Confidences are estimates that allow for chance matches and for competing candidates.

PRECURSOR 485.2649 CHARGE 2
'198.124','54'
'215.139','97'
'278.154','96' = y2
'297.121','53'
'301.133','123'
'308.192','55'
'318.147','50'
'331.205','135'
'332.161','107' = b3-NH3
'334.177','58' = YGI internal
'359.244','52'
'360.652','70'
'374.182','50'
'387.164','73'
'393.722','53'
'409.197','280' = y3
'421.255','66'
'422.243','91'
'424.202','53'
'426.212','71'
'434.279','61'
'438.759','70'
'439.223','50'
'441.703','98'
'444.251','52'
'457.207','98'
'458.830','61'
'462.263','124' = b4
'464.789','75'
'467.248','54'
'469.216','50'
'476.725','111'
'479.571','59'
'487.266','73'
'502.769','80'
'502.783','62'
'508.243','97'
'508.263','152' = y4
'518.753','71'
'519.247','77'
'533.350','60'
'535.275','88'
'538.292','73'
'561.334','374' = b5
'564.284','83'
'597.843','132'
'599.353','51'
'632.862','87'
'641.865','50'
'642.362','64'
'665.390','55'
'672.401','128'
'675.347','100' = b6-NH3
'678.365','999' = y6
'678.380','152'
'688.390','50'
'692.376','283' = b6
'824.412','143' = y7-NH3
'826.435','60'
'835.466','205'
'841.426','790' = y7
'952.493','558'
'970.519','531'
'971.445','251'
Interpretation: KYGIVMMK (very high)
Modifications: none
Molecular formula: C44H76N10O10S2
Share of listed intensity explained: 41%
Bond coverage: 5 of 7
Source protein: Thiol:disulfide interchange protein-like protein (Amuc_0343, B2UMX6)
Location: 713-720
Precursor neutral mass: 968.515 Da
Stretches of unproven order: G3-I4, M7-K8

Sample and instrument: The sample is from Akkermansia muciniphila ATCC BAA-835. Conditions of this sample: strain: ATCC BAA-835; treatment: monoculture; medium: BHI base medium; material: cell pellet; time: 24 h. Protease: trypsin. MS used: timsTOF Pro.